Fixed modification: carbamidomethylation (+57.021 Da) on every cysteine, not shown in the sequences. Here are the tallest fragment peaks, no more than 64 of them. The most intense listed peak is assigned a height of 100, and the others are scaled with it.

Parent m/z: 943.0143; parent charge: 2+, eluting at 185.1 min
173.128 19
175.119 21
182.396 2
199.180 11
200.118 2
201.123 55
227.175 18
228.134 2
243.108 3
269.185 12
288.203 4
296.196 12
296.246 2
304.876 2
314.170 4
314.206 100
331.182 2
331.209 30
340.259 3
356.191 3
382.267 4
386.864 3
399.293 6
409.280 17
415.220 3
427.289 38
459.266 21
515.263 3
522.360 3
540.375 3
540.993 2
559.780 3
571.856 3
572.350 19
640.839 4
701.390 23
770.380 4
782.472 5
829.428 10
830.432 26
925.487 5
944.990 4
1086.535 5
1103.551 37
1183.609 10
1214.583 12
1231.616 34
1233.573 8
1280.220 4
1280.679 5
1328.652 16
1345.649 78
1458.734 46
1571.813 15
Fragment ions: 175.12 is y1; 331.21 is y3; 459.27 is y4; 572.35 is y5; 701.39 is y6; 830.43 is y7; 1103.55 is y9; 1231.62 is y10; 1345.65 is y11; 1458.73 is y12; 1571.81 is y13; 201.12 is b2; 314.21 is b3; 427.29 is b4; 540.38 is b5; 782.47 is b7; 1214.58 is y10-NH3; 296.20 is b3-H2O; 409.28 is b4-H2O; 522.36 is b5-H2O; 925.49 is b8-NH3; 173.13 is a2; 399.29 is a4; 199.18 is int(LL-CO); 227.18 is int(LL); 228.13 is int(LN); 243.11 is int(NQ); 340.26 is int(LLL); 356.19 is int(LNQ)
Leading candidate: SLLLLNQCLEELQGVR (prob. 0.99)
Formula: C81H141N23O26S | Calculated monoisotopic mass: 1884.0139 Da | Precursor mass error: +0.1 ppm | Matched intensity: 85% | Bonds covered: 12 of 15 | Protein match: Protein RRP5 homolog (PDCD11, Q14690) | Position in protein: 811-826 | Precursor neutral mass: 1884.014 Da

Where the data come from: Species sampled: Homo sapiens. Sample details: strain: K562; treatment: none (nuclear proteome); extract: nuclear extract, FASP digest; method: label-free, SAX fractionation; fraction: SAX pH 4. Peptides were fragmented with HCD.